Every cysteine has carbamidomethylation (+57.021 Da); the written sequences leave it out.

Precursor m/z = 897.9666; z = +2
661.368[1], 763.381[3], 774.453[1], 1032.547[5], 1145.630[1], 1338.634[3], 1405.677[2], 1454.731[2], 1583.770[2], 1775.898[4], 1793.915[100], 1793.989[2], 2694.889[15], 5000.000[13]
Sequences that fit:
1. KFENMLPINEYIQR (tentative)
Neutral mass: 1793.919 Da
Marked peaks: 763.381 -> b6, 1032.547 -> y8, 1145.630 -> y9

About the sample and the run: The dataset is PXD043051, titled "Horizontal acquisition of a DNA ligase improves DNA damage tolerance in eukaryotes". Species sampled: Adineta vaga. The digest was prepared with trypsin. The mass spectrometer was timsTOF Pro.